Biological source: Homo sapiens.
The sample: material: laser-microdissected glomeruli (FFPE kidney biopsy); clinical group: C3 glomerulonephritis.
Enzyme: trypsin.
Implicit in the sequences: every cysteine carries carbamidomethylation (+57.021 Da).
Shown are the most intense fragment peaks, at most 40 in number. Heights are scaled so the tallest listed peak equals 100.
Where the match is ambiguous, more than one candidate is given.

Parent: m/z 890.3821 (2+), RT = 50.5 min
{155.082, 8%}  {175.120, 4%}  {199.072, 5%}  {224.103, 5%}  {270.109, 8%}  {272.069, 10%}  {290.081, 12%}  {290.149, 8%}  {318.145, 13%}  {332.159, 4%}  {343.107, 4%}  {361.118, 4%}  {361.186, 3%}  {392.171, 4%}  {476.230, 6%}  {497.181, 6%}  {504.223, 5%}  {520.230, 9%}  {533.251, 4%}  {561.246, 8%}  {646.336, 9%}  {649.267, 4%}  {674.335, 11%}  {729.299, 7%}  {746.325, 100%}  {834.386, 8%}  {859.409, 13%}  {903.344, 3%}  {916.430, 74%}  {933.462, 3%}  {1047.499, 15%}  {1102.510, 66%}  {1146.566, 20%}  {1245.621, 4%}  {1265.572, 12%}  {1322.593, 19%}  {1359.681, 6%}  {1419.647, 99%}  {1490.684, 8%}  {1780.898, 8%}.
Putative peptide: ECAPGYWGLPEQGCR 99%
Modified residues: only the fixed ones | Order not shown by the fragments: E1-C2, G13-C14
Peak assignments:
y6 746.325
y12 1419.647
y8 916.430
y9 1102.510
y11 1322.593
internal PGY 318.145
y7 859.409
y10 1265.572
b2 290.081
b2-H2O 272.069
y4 520.230
y13 1490.684
internal PG 155.082
internal PGYWG 561.246
y6-NH3 729.299
b5-H2O 497.181
internal PGYW 504.223
y1 175.120
b3 361.118
y5 649.267
y3 392.171
b3-H2O 343.107
b8-H2O 903.344